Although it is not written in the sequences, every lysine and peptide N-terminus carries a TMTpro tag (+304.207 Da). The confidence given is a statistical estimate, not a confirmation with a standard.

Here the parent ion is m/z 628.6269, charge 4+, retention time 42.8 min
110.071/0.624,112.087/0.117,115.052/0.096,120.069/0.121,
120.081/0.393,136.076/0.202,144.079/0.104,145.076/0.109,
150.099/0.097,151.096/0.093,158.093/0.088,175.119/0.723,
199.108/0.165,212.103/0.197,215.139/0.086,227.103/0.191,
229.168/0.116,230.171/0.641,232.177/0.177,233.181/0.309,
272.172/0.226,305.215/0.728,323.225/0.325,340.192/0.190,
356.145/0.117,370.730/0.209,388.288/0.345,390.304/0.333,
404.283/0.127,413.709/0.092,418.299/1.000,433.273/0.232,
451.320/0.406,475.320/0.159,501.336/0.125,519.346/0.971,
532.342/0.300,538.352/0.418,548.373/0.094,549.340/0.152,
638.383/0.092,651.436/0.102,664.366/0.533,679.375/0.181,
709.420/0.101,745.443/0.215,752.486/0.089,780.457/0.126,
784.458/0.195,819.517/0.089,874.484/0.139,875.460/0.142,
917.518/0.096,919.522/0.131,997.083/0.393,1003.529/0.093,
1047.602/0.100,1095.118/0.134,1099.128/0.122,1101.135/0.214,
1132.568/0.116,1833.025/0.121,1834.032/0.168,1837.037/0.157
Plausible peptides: {"LTPEEEEILNKKR": 0.99}
Modifications: only the fixed ones; Formula: C93[13C]21H194N22[15N]6O33; Error: -4.2 ppm; Share of listed intensity explained: 36%; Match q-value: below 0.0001; Protein match: Small ribosomal subunit protein eS8 (RPS8, P62241); Residues: 129-141
Peak identities:
110.071/0.624 "none",112.087/0.117 "Imm-R-NH3",115.052/0.096 "none",120.069/0.121 "none",
120.081/0.393 "none",136.076/0.202 "none",144.079/0.104 "none",145.076/0.109 "none",
150.099/0.097 "none",151.096/0.093 "none",158.093/0.088 "y1-NH3",175.119/0.723 "y1",
199.108/0.165 "none",212.103/0.197 "none",215.139/0.086 "none",227.103/0.191 "none",
229.168/0.116 "none",230.171/0.641 "none",232.177/0.177 "none",233.181/0.309 "none",
272.172/0.226 "none",305.215/0.728 "cleaved tag",323.225/0.325 "none",340.192/0.190 "none",
356.145/0.117 "internal PEE",370.730/0.209 "none",388.288/0.345 "none",390.304/0.333 "a1",
404.283/0.127 "none",413.709/0.092 "none",418.299/1.000 "b1",433.273/0.232 "none",
451.320/0.406 "none",475.320/0.159 "none",501.336/0.125 "b2-H2O",519.346/0.971 "b2",
532.342/0.300 "none",538.352/0.418 "none",548.373/0.094 "none",549.340/0.152 "none",
638.383/0.092 "none",651.436/0.102 "none",664.366/0.533 "none",679.375/0.181 "none",
709.420/0.101 "none",745.443/0.215 "b4",752.486/0.089 "none",780.457/0.126 "none",
784.458/0.195 "none",819.517/0.089 "y8^2",874.484/0.139 "b5",875.460/0.142 "none",
917.518/0.096 "none",919.522/0.131 "none",997.083/0.393 "y11^2",1003.529/0.093 "b6",
1047.602/0.100 "y12^2",1095.118/0.134 "none",1099.128/0.122 "none",1101.135/0.214 "none",
1132.568/0.116 "b7",1833.025/0.121 "none",1834.032/0.168 "none",1837.037/0.157 "none"

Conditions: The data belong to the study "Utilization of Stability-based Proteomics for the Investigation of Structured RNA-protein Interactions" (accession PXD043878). The sample material stems from Homo sapiens. Proteolytic enzyme: trypsin. Tandem mass spectra were obtained on Orbitrap Exploris 480 by means of HCD fragmentation.